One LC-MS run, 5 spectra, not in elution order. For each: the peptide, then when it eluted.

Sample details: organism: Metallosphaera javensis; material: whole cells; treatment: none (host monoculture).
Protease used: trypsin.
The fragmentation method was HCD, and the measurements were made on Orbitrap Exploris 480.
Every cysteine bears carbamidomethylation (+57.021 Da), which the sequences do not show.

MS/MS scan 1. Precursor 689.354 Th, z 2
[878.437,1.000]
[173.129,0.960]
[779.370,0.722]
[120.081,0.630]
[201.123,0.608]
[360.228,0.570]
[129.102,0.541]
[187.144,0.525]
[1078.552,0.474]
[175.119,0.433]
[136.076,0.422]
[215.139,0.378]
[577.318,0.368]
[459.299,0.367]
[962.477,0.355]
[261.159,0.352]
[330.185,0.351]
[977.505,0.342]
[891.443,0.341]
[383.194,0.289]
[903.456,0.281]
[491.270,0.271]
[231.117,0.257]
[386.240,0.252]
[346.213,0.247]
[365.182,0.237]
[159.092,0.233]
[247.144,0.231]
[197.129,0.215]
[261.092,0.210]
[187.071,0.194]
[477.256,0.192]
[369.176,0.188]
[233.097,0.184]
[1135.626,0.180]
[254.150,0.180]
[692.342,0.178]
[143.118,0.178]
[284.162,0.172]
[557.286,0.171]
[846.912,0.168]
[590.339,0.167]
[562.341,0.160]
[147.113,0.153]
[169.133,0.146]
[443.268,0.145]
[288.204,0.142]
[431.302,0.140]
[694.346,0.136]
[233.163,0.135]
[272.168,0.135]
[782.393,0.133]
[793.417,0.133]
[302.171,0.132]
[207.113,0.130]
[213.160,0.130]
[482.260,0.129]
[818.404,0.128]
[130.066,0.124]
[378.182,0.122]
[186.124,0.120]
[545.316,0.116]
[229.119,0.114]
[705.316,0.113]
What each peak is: 175.119 y1, 692.342 y6, 779.370 y7, 878.437 y8, 977.505 y9, 1078.552 y10, 187.071 b2, 383.194 b4-H2O, 482.260 b5-H2O, 120.081 Imm-F
Leading candidate: EGITVVSN(deam)ASPFR (prob. 98%)
Retention time: 52.3 min

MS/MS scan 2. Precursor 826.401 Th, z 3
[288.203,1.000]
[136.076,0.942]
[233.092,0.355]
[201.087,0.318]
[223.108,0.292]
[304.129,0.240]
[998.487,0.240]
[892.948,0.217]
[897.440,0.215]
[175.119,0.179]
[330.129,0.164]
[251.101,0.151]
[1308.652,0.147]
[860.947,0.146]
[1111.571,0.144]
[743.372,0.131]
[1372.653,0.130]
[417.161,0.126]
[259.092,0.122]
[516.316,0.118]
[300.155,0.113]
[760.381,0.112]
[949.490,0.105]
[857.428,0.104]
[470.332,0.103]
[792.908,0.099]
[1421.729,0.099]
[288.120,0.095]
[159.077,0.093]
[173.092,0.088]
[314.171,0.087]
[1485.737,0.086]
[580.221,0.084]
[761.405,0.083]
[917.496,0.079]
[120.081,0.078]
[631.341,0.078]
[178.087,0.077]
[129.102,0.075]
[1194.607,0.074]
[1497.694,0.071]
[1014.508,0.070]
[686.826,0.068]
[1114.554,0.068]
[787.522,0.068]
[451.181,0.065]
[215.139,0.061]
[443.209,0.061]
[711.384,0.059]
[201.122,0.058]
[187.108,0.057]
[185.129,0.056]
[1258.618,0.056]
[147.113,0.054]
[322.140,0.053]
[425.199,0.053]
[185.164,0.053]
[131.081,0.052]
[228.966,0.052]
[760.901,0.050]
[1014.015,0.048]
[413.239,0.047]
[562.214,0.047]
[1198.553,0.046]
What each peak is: 175.119 y1, 288.203 y2, 516.316 y4, 631.341 y5, 760.381 y6, 897.440 y7, 998.487 y8, 1111.571 y9, 1258.618 y10, 1372.653 y11, 686.826 y11(2+), 1485.737 y12, 743.372 y12(2+), 792.908 y13(2+), 857.428 y14(2+), 892.948 y15(2+), 949.490 y16(2+), 1014.015 y17(2+), 251.101 b2, 322.140 b3, 451.181 b4, 580.221 b5, 1194.607 y10-CH4SO, 1308.652 y11-CH4SO, 860.947 y15-CH4SO(2+), 233.092 b2-H2O, 304.129 b3-H2O, 562.214 b5-H2O, 223.108 a2, 131.081 int. SA-CO, 159.077 int. SA, 173.092 int. AE-CO, 185.129 int. IA, 201.087 int. AE, 215.139 int. LT, 259.092 int. EE, 288.120 int. SAE, 300.155 int. AEV, 314.171 int. EIA, 330.129 int. AEE, 413.239 int. IAEV, 417.161 int. SAEE, 136.076 Imm-Y
Leading candidate: YSAEEIAEVINM(ox)LTHEDLDIR (prob. 99%)
Retention time: 77.2 min

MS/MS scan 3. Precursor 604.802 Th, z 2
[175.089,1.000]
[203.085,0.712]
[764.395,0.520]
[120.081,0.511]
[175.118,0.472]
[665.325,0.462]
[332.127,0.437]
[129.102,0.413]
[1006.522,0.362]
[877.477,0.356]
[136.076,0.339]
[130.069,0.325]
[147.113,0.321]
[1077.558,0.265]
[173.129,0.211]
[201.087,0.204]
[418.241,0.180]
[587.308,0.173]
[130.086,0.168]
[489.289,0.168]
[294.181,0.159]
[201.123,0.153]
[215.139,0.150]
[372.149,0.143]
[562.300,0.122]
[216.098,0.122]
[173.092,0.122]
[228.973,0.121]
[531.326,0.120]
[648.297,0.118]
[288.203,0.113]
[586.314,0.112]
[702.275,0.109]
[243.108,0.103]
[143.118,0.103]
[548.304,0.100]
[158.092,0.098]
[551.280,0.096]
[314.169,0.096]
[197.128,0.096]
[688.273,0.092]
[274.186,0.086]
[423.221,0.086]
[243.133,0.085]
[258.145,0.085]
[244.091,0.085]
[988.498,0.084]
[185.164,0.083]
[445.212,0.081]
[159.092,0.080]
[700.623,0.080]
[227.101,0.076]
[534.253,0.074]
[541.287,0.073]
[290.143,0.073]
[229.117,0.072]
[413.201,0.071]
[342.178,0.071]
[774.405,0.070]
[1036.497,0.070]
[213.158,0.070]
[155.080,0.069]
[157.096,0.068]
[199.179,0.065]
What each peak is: 147.113 y1, 294.181 y2, 423.221 y3, 551.280 y4, 665.325 y5, 764.395 y6, 877.477 y7, 1006.522 y8, 1077.558 y9, 203.085 b2, 332.127 b3, 445.212 b4, 129.102 y1-H2O, 130.086 y1-NH3, 534.253 y4-NH3, 648.297 y5-NH3, 175.089 a2, 173.092 int. AE-CO, 185.164 int. LV-CO, 201.087 int. AE, 213.158 int. LV, 215.139 int. EL-CO, 243.108 int. NQ, 243.133 int. EL, 314.169 int. AEL, 342.178 int. VNQ, 372.149 int. NQE, 120.081 Imm-F
Leading candidate: MAELVNQEFK (prob. 99%)
Retention time: 39.2 min

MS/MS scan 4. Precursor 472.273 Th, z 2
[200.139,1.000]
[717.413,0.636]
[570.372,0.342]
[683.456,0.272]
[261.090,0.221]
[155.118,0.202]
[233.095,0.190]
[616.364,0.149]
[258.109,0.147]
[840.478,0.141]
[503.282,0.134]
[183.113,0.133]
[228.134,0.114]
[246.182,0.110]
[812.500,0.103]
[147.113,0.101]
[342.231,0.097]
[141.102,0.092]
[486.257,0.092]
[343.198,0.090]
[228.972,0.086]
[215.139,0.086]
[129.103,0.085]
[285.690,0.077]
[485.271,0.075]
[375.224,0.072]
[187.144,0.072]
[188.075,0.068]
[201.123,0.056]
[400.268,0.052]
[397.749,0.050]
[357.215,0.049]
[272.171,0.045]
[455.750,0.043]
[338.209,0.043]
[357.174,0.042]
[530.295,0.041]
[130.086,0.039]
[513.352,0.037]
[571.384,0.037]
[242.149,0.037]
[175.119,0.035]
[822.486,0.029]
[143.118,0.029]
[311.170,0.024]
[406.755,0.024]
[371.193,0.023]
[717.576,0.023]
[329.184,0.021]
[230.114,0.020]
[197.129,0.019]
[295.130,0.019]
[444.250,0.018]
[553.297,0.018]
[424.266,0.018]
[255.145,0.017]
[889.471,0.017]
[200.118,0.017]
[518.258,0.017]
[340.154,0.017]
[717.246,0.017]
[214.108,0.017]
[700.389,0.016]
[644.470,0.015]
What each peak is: 175.119 y1, 272.171 y2, 400.268 y3, 513.352 y4, 570.372 y5, 285.690 y5(2+), 683.456 y6, 342.231 y6(2+), 812.500 y7, 406.755 y7(2+), 261.090 b2, 255.145 y2-NH3, 397.749 y7-H2O(2+), 233.095 a2
Leading candidate: MEIGLKPR (prob. 99%)
Retention time: 29.2 min

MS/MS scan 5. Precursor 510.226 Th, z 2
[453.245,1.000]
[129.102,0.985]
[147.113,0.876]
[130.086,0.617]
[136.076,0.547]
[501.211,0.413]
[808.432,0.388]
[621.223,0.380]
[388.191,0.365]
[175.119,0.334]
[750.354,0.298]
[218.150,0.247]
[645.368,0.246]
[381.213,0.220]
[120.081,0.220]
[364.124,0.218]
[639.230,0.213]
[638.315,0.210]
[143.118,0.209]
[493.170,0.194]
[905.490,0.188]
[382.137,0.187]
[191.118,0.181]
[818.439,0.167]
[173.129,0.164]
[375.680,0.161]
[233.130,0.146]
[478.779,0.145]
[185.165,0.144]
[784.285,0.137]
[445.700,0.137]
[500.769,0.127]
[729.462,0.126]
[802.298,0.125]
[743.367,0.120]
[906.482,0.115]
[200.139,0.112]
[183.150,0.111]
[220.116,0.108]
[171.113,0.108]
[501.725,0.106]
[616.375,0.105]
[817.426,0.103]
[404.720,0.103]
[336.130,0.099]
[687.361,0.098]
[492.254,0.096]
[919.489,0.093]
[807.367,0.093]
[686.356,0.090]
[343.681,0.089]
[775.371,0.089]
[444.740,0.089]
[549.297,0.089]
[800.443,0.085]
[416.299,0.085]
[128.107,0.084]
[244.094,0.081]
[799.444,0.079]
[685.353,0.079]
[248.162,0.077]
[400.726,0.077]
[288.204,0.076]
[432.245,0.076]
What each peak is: 147.113 y1, 218.150 y2, 381.213 y3, 638.315 y5, 775.371 y6, 388.191 y6(2+), 445.700 y7(2+), 382.137 b3, 639.230 b5, 802.298 b6, 129.102 y1-H2O, 130.086 y1-NH3, 200.139 y2-H2O, 492.254 y4-NH3, 364.124 b3-H2O, 493.170 b4-H2O, 621.223 b5-H2O, 784.285 b6-H2O, 501.211 precursor-H2O(2+), 136.076 Imm-Y
Leading candidate: EDHEQYAK (prob. 99%)
Retention time: 20.7 min